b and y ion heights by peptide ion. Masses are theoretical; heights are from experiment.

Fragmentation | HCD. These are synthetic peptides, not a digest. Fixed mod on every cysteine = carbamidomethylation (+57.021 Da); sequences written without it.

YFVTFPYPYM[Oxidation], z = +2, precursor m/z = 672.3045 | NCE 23
166.053 270 y1
311.139 280 b2
329.117 90 y2
410.207 120 b3
426.169 999 y3
511.255 120 b4
589.233 100 y4
658.324 170 b5
686.285 829 y5
755.376 40 b6
833.354 210 y6
918.440 140 b7
934.401 160 y7
1015.492 30 b8
1033.470 90 y8
1178.556 60 b9

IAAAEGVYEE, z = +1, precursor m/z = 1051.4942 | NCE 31
185.128 410 b2
256.166 999 b3
277.103 220 y2
327.203 440 b4
440.166 539 y3
456.245 230 b5
513.267 799 b6
539.235 80 y4
596.256 90 y5
612.335 769 b7
725.299 110 y6
775.398 150 b8
904.441 70 b9

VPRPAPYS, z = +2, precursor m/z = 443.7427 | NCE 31
106.050 150 y1
261.163 60 b5++
269.113 40 y2
309.690 70 b6++
353.230 50 b3
366.166 50 y3
521.319 999 b5
690.357 30 y6
781.436 150 b7
787.410 270 y7

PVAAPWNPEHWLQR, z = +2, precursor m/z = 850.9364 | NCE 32
175.119 200 y1
197.128 360 b2
268.166 879 b3
303.178 70 y2
339.203 370 b4
416.262 80 y3
436.255 20 b5
483.251 20 y7++
540.273 100 y8++
602.341 160 y4
622.335 20 b6
633.312 60 y9++
681.839 370 y10++
717.357 120 y11++
736.378 20 b7
739.400 210 y5
752.876 50 y12++
802.410 30 y13++
868.442 50 y6
965.495 719 y7
1079.538 230 y8
1265.617 100 y9
1362.670 999 y10
1433.707 130 y11
1504.744 170 y12

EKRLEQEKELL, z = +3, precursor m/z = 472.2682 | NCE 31
132.102 999 y1
245.186 140 y2
258.145 60 b2
328.690 50 b5++
414.246 160 b3
521.288 320 b8++
527.330 60 b4
585.809 709 b9++
642.351 220 b10++
656.373 90 b5
784.431 100 b6
913.474 180 b7

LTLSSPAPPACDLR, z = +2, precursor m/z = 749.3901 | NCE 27
215.139 100 b2
288.203 90 y2
328.223 20 b3
414.705 240 y7++
415.255 40 b4
450.224 10 y8++
498.750 120 y9++
502.287 30 b5
542.266 60 y10++
563.261 10 y4
670.377 20 b7
731.350 70 y6
828.403 490 y7
899.440 80 y8
996.493 999 y9
1083.525 190 y10
1170.557 200 y11
1283.641 40 y12